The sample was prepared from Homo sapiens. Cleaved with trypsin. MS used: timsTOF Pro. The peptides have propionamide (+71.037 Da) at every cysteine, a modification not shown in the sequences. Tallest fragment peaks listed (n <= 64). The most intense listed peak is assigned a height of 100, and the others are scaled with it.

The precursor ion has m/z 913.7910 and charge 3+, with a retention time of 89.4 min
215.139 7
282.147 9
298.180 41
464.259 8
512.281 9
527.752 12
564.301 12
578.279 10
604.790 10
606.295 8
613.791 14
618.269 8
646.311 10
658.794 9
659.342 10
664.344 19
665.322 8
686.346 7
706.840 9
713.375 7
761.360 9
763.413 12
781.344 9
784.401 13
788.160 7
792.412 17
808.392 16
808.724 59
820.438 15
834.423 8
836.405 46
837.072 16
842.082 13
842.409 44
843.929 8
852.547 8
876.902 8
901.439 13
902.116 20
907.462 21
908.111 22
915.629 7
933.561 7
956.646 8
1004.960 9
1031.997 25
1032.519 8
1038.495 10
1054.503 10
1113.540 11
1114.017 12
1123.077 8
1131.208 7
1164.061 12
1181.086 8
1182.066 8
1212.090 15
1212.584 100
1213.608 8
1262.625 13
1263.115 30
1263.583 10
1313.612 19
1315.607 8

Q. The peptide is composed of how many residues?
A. 25 residues long.

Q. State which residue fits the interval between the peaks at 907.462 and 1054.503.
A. Between the peaks lies a gap of 147.041, matching methionine (M) with oxidation, for which the residue mass is 147.035.

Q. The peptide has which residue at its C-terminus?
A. Arginine [R].

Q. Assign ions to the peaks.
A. b2 215.139, y4 2+ 282.147, b3-H2O 298.180, y9 2+ 527.752, y10 2+ 578.279, y11-H2O 2+ 604.790, y11 2+ 613.791, b6-H2O 659.342, y5 664.344, y13 2+ 706.840, y6 763.413, b15-NH3 2+ 784.401, y22 3+ 808.724, y7 820.438, b16-H2O 2+ 834.423, y23 3+ 842.409, y8 907.462, precursor-NH3 3+ 908.111, y19 2+ 1031.997, b20 2+ 1038.495, y9 1054.503, y20 2+ 1113.540, y21 2+ 1164.061, y22 2+ 1212.584, y23 2+ 1263.115, y12 1313.612

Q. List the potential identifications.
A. LTTPTYGDLN[Deamidated]HLVSATM[Oxidation]SGVTTCLR
Chance of being right: 0.85
Other possibilities: anything else, probability 0.15